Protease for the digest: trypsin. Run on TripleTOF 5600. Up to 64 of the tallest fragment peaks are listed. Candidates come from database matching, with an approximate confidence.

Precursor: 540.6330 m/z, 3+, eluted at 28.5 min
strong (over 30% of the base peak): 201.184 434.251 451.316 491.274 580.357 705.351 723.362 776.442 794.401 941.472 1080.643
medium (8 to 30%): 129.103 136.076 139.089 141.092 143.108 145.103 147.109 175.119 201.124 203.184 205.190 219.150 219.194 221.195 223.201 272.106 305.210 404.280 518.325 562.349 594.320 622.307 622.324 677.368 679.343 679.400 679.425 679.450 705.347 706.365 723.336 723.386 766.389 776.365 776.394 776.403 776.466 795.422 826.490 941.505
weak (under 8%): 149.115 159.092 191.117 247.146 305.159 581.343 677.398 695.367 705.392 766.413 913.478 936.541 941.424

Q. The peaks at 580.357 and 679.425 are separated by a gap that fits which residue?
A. The residue mass of valine (V) is 99.068, which matches the gap of 99.068.

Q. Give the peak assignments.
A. 305.210 tag ion; 434.251 b1; 451.316 y1; 491.274 b2; 562.349 y2-H2O; 580.357 y2; 594.320 a3; 622.324 b3; 679.425 y3; 695.367 a4; 705.351 b4-H2O; 723.362 b4; 776.394 b5-H2O; 794.401 b5; 826.490 y4; 941.472 b6

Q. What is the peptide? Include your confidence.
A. (+304.21)-EGMTAFVEK(+304.21) (firm, 99%)

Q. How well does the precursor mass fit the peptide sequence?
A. The mass error is -4.8 ppm, as the calculated m/z is 540.6356.